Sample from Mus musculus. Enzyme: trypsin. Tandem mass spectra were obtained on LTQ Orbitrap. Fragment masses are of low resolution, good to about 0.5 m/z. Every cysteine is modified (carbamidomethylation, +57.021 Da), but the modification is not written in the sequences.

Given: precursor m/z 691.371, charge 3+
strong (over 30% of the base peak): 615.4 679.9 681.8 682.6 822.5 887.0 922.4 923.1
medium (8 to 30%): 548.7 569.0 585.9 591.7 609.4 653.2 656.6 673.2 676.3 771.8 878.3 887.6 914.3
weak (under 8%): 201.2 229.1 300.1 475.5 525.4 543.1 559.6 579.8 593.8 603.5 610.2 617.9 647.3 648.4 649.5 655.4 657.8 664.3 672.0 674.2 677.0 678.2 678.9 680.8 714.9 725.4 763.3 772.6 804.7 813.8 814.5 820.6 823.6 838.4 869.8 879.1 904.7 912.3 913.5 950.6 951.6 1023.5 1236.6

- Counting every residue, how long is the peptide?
  18 residues long.

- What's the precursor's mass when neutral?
  From (m/z − 1.00728) × 3 we get 2071.091 Da.

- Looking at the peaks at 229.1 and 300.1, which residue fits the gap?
  Difference 71.0, in line with alanine (A) (residue mass 71.0).

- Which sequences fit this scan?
  DLAETNNQHQQALK[Label:13C(6)]PQPK[Label:13C(6)] [99%]

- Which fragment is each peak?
  609.4 -> y5; 525.4 -> y9 2+; 593.8 -> y10 2+; 657.8 -> y11 2+; 714.9 -> y12 2+; 771.8 -> y13 2+; 822.5 -> y14 2+; 548.7 -> y14 3+; 887.0 -> y15 2+; 591.7 -> y15 3+; 922.4 -> y16 2+; 615.4 -> y16 3+; 653.2 -> y17 3+; 229.1 -> b2; 300.1 -> b3; 1023.5 -> b9; 676.3 -> b12 2+; 201.2 -> a2; 878.3 -> y15-H2O 2+ or y15-NH3 2+